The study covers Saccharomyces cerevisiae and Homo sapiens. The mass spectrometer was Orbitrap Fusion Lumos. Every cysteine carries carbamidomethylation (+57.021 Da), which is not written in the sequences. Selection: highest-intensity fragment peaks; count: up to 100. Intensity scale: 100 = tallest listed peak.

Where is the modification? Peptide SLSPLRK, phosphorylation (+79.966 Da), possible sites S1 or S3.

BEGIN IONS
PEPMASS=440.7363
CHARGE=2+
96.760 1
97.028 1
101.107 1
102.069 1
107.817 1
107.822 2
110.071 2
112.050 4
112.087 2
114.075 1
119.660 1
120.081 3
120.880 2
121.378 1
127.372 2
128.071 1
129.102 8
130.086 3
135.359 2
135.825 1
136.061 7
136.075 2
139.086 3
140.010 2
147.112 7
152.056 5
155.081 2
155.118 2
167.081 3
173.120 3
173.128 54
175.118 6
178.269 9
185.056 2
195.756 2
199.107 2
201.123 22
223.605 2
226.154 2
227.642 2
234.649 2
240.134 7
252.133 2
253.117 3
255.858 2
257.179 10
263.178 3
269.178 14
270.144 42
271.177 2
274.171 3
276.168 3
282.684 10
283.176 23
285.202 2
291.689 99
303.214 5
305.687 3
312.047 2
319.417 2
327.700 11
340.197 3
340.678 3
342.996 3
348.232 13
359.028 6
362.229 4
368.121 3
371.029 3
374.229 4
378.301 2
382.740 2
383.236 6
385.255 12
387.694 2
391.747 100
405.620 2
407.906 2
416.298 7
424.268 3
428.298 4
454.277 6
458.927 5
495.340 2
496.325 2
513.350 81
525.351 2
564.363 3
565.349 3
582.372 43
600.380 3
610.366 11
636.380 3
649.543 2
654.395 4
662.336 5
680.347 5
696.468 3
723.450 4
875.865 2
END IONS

site: S3 | peptide: SLS[Phospho]PLRK. b2 at 201.123, y5^2+ at 340.678 and y5 at 680.347 will fit S3 but will not fit S1.

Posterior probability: 99%
Annotation:
ion	m/z
imm K	101.107
imm R-17	112.087
y1-18	129.102
y1-17	130.086
y1	147.112
a2	173.128
b2	201.123
y4^2+	257.179
b3-98	270.144
y2-18	285.202
y5-98^2+	291.689
y2	303.214
y5^2+	340.678
y6-98^2+	348.232
b3	368.121
prec-98^2+	391.747
y3	416.298
y4-18	495.340
y4-17	496.325
y4	513.350
y5-98	582.372
b6-98	636.380
y5-18	662.336
y5	680.347